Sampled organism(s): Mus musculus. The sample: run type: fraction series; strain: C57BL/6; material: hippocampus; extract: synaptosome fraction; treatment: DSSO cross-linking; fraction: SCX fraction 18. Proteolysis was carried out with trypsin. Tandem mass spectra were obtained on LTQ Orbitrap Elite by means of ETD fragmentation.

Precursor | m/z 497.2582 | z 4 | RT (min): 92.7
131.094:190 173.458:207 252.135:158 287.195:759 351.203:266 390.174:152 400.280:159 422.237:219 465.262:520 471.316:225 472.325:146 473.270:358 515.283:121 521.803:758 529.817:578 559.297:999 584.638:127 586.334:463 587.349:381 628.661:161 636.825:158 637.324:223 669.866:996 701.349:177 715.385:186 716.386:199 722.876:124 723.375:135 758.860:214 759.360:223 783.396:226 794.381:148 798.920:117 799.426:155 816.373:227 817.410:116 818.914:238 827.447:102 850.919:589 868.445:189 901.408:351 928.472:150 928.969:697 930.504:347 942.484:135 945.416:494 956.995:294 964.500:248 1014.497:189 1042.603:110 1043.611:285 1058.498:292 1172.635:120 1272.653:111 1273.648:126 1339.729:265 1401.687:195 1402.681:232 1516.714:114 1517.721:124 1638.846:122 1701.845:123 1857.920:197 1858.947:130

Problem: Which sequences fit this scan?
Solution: SFVAHC(+57.02)PELLTEDAIRK, probability 0.99

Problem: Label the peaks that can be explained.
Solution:
131.094  z1
252.135  c2
287.195  z2
351.203  c3
400.280  z3
422.237  c4
465.262  z8++
471.316  z4
472.325  z4+H
521.803  z9++
559.297  c5
586.334  z5
587.349  z5+H
636.825  c11++
637.324  c11++ M+1
701.349  c12++
715.385  z6
758.860  c13++
759.360  c13++ M+1
783.396  z13++
794.381  c14++
816.373  c7
818.914  z14++
850.919  c15++
868.445  z15++
928.969  c16++
945.416  c8
1042.603  z9
1043.611  z9+H
1058.498  c9
1272.653  c11
1273.648  c11 M+1
1401.687  c12
1402.681  c12 M+1
1516.714  c13
1517.721  c13 M+1

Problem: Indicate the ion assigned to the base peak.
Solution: The m/z 559.297 peak is c5, meaning the first 5 residues (SFVAH), charge 1+.